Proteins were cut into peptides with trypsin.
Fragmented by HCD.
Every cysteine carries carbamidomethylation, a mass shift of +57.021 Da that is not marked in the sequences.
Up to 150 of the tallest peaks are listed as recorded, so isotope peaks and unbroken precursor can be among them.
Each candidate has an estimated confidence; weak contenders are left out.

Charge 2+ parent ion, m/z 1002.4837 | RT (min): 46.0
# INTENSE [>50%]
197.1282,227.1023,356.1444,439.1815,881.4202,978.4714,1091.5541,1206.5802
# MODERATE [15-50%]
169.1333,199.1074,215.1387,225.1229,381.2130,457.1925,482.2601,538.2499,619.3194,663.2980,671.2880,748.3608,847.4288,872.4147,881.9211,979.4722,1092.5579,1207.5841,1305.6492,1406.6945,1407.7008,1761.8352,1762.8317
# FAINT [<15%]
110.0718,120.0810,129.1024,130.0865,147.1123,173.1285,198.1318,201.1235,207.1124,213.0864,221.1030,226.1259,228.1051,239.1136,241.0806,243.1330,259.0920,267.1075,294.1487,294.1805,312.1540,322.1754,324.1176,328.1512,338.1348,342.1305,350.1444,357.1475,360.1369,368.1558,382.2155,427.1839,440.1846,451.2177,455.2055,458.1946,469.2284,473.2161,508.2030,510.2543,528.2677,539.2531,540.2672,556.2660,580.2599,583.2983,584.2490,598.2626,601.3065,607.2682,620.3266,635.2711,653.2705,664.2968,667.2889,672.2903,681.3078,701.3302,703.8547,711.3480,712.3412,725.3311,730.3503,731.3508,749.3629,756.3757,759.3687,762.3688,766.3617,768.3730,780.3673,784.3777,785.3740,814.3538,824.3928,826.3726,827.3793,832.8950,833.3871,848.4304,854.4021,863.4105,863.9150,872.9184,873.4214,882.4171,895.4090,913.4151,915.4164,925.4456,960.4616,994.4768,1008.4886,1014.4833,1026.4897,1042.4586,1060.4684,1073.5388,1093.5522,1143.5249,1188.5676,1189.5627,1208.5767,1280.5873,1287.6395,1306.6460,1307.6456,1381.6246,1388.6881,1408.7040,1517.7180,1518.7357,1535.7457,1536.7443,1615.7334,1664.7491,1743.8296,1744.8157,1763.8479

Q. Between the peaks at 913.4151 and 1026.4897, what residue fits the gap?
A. Gap 113.0746: leucine or isoleucine (L/I), residue mass 113.0841.

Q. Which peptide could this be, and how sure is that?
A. [Acetyl]-SLPEETVDLMVEHTSFK, firm

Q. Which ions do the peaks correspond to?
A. y1 (147.1123), y2 (294.1805), y3 (381.2130), y4 (482.2601), y5 (619.3194), y6 (748.3608), y7 (847.4288), y8 (978.4714), y9 (1091.5541), y10 (1206.5802), y11 (1305.6492), y12 (1406.6945), y12(2+) (703.8547), y13 (1535.7457), y13(2+) (768.3730), y14(2+) (832.8950), y15 (1761.8352), y15(2+) (881.4202), b2 (243.1330), b4 (469.2284), b8 (913.4151), b9 (1026.4897), y1-18 (129.1024), y1-17 (130.0865), y5-18 (601.3065), y6-18 (730.3503), y8-18 (960.4616), y9-18 (1073.5388), y10-18 (1188.5676), y11-18 (1287.6395), y12-18 (1388.6881), y13-18 (1517.7180), y13-18(2+) (759.3687), y15-18 (1743.8296), y15-17 (1744.8157), y15-18(2+) (872.4147), b2-18 (225.1229), b3-18 (322.1754), b4-18 (451.2177), b5-18 (580.2599), b6-18 (681.3078), b8-18 (895.4090), b9-18 (1008.4886), a2 (215.1387), internal-TV-28 (173.1285), internal-PE-28 (199.1074), internal-TV (201.1235), internal-HT-18 (221.1030), internal-PE (227.1023), internal-HT (239.1136), internal-EE-18 (241.0806), internal-EE (259.0920), internal-EH (267.1075), internal-PEE-18 (338.1348), internal-EET-18 (342.1305), internal-EHT-18 (350.1444), internal-PEE (356.1444), internal-EET (360.1369), internal-EHT (368.1558), internal-PEET (457.1925), internal-HTSF (473.2161), internal-PEETVD (671.2880), immonium H (110.0718), immonium F (120.0810), b2-18 13C (226.1259), internal-PE 13C (228.1051), internal-PEE 13C (357.1475), y3 13C (382.2155), internal-PEET 13C (458.1946), y5 13C (620.3266), internal-PEETVD 13C (672.2903), y6-18 13C (731.3508), y6 13C (749.3629), y7 13C (848.4304), y15-18(2+) 13C (872.9184), y15-18(2+) 13C2 (873.4214), y15(2+) 13C (881.9211), y15(2+) 13C2 (882.4171), y8 13C (979.4722), y9 13C (1092.5579), y9 13C2 (1093.5522), y10-18 13C (1189.5627), y10 13C (1207.5841), y11 13C (1306.6460), y11 13C2 (1307.6456), y12 13C (1407.7008), y12 13C2 (1408.7040), y13 13C (1536.7443), y15 13C (1762.8317), y15 13C2 (1763.8479)